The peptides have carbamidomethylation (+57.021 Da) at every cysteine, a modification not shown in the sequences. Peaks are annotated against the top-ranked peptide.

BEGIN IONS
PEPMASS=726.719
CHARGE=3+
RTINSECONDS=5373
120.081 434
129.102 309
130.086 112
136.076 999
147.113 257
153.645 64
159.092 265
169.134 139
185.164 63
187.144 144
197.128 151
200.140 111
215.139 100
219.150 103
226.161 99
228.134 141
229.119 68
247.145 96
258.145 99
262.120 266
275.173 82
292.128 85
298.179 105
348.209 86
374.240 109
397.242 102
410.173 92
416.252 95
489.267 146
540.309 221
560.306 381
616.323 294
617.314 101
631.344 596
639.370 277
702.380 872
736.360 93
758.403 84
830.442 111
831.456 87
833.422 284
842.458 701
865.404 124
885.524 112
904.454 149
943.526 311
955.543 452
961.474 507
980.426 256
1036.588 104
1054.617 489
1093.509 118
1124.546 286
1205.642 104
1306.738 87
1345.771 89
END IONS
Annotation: 147.11 y1 +K | 275.17 y2 +Q | 374.24 y3 +V | 489.27 y4 +D | 560.31 y5 +A | 631.34 y6 +A | 702.38 y7 +A | 833.42 y8 +M | 904.45 y9 +A | 961.47 y10 +G | 1124.55 y11 +Y | 159.09 b3++ +KTS | 416.25 b4 +V | 842.46 b8 | 955.54 b9 +I | 1054.62 b10 +V | 129.10 y1-H2O | 130.09 y1-NH3 | 258.15 y2-NH3 | 298.18 b6-NH3++ | 348.21 b7-H2O++ | 169.13 VP-CO internal | 197.13 VP internal | 200.14 VQ-CO internal | 228.13 VQ internal | 292.13 YGA internal | 397.24 VPVT internal | 639.37 PVTEIV internal | 136.08 imm Y
Peptide: KTSVPVTEIVYGAMAAADVQK (confidence 99%)
Chemical formula: C96H160N24O31S

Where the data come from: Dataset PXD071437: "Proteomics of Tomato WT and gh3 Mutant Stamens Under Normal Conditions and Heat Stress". The sample originates from Solanum lycopersicum. Sample conditions: strain: Micro-Tom; material: stamens from 10 mm floral buds. The peptides result from digestion with trypsin. The instrument in this experiment was Q Exactive.